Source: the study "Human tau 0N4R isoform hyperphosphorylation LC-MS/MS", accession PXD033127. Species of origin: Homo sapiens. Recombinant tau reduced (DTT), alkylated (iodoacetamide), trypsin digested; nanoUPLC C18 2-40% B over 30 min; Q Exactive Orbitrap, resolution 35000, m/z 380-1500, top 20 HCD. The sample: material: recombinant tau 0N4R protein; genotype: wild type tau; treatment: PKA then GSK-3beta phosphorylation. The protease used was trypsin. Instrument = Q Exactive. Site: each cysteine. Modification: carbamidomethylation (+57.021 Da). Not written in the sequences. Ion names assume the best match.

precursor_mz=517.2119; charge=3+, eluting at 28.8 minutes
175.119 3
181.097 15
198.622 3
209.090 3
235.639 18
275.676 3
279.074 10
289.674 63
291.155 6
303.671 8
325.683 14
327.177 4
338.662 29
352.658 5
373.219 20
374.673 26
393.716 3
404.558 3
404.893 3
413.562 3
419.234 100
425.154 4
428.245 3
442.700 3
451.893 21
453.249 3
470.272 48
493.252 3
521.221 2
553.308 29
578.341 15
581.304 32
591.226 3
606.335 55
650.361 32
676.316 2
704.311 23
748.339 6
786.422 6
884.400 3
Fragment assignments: 175.12 y1 +R | 373.22 y3 +PT | 470.27 y4 +P | 235.64 y4²⁺ | 748.34 y6 +PT[Phospho] | 374.67 y6²⁺ | 425.15 b3 +SRT[Phospho] | 453.25 y4-NH3 | 553.31 y5-H3PO4 | 650.36 y6-H3PO4 | 325.68 y6-H3PO4²⁺ | 327.18 b3-H3PO4 | 591.23 b5-H3PO4 | 704.31 b6-H3PO4 | 352.66 b6-H3PO4²⁺
Assignment: SRT[Phospho]PS[Phospho]LPT[Phospho]PPTR (0.60) / S[Phospho]RTPS[Phospho]LPT[Phospho]PPTR (0.35)
The peaks do not settle the modification site.
Protein match: Microtubule-associated protein tau (MAPT, P10636)
Position in protein: 527-538
Species: Homo sapiens
Precursor neutral mass: 1548.614 Da